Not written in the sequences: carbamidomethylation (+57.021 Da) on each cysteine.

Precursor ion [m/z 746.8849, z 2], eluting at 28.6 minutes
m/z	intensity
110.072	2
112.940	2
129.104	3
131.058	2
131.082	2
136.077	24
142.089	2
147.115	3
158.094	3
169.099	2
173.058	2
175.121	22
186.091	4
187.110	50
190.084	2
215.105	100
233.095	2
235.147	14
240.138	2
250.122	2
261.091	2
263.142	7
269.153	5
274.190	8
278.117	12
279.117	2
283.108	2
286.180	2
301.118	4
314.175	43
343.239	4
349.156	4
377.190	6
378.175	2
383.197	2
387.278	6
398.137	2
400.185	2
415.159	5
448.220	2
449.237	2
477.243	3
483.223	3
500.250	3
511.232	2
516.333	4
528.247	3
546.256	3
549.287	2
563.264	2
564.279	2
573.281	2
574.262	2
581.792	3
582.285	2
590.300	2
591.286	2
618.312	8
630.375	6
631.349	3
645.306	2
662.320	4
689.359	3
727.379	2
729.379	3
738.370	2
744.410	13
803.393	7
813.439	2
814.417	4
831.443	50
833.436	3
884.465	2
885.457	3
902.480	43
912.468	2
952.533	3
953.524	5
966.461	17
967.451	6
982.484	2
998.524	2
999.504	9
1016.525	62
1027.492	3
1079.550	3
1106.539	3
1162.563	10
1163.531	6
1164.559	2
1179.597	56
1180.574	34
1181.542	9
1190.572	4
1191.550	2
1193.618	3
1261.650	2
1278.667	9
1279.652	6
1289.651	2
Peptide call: DVVYNASNNELVR
How sure: confident, 99%
Mods: none; Molecular formula: C63H101N19O23; Calculated mass: 1491.7318 Da; Backbone bonds with an ion: 11 of 12; From protein: Small ribosomal subunit protein eS8 (RPS8, P62241); Position in protein: 80-92; Neutral mass: 1491.755 Da; Specificity: one end was not made by the enzyme; Order not shown by the fragments: N9-E10
What each peak is: y1 (175.121); y2 (274.190); y3 (387.278); y5 (630.375); y6 (744.410); y7 (831.443); y8 (902.480); y9 (1016.525); y10 (1179.597); y10(2+) (590.300); y11 (1278.667); y12(2+) (689.359); b2 (215.105); b3 (314.175); b4 (477.243); b5 (591.286); b6 (662.320); y1-17 (158.094); y6-17 (727.379); y7-18 (813.439); y7-17 (814.417); y8-18 (884.465); y8-17 (885.457); y9-18 (998.524); y9-17 (999.504); y9-17(2+) (500.250); y10-17 (1162.563); y10-17(2+) (581.792); y11-17 (1261.650); b5-18 (573.281); b5-17 (574.262); a2 (187.110); a3 (286.180); p-17(2+) (738.370); int. NA (186.091); int. VY-28 (235.147); int. YN-28 (250.122); int. VY (263.142); int. YN (278.117); int. YNA (349.156); int. VYN (377.190); imm(Y) (136.077)

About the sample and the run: Source species: Homo sapiens. Experimental condition: strain: HK-2; material: cells; treatment: sodium oxalate. Protein digestion was performed with trypsin. For these measurements the instrument was Q Exactive and fragmentation was done by HCD.